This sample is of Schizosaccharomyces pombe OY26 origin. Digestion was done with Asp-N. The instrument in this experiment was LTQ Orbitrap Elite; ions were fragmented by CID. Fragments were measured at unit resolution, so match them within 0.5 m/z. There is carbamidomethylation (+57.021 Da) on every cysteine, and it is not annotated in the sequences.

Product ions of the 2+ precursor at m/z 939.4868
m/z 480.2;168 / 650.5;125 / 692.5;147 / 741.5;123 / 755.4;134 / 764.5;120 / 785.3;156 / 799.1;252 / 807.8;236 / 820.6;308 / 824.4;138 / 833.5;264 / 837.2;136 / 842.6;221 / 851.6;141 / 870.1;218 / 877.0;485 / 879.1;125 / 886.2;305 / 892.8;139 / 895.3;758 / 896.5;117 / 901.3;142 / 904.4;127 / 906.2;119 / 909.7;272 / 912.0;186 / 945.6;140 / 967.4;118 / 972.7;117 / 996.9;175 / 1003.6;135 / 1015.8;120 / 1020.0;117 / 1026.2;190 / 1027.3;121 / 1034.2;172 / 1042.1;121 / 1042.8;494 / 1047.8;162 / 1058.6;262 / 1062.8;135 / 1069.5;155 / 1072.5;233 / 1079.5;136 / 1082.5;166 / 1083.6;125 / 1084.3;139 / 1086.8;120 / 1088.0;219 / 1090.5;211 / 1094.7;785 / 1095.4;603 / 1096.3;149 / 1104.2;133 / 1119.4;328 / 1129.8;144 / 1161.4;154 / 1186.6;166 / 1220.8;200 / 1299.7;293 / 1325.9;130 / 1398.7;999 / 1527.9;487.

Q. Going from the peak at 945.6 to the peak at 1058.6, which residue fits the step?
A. The gap equals 113.0 and corresponds to leucine or isoleucine (L/I), which has a residue mass of 113.1.

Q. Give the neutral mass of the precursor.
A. Neutral mass = 2 × (m/z − 1.00728) = 1876.959 Da.

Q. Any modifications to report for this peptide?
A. Negative.

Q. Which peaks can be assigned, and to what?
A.
mz,ion
480.2,y_5
692.5,y_7
741.5,b_7-H2O
820.6,y_8
895.3,b_17^2+
945.6,b_9
1058.6,b_10
1062.8,y_10
1119.4,y_11
1186.6,b_11
1220.8,y_12
1299.7,b_12
1398.7,b_13
1527.9,b_14

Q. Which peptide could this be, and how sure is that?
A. DLVQTTTGELKLVESSSA (0.99)

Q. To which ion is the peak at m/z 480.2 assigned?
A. Identity of m/z 480.2: y_5 - the last 5 residues (ESSSA), charge 1+.

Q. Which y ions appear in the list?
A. y5, y7, y8, y10, y11 and y12.